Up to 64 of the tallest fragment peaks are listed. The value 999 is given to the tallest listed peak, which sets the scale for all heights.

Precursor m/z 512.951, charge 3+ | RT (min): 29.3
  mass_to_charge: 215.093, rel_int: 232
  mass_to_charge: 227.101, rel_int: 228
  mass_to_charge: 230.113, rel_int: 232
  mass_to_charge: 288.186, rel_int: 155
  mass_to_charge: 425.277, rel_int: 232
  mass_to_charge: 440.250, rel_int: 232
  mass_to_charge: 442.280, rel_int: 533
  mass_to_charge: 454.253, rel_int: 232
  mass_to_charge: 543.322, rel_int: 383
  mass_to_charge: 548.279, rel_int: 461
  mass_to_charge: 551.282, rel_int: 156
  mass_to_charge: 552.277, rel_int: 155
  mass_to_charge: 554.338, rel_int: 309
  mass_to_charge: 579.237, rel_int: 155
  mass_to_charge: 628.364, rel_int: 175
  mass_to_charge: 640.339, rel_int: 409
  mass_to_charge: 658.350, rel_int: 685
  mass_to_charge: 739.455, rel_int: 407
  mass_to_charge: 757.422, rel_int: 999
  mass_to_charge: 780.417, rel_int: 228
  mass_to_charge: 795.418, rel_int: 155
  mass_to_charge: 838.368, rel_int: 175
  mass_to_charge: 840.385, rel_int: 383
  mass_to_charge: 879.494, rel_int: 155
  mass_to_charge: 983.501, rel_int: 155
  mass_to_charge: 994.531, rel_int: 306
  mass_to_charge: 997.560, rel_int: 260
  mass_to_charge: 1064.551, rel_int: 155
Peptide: LSNNTKVVKNEYK - 0.60
Observed mass: 1535.831 Da
Assignments:
| m/z | ion |
|---|---|
| 780.42 | y6 |
| 879.49 | y7 |
| 440.25 | y7 2+ |
| 658.35 | b6 |
| 757.42 | b7 |
| 640.34 | b6-H2O |

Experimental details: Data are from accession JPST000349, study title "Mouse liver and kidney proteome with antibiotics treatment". Taxon: Mus musculus. Protein digestion was performed with trypsin. The instrument in this experiment was TripleTOF 5600.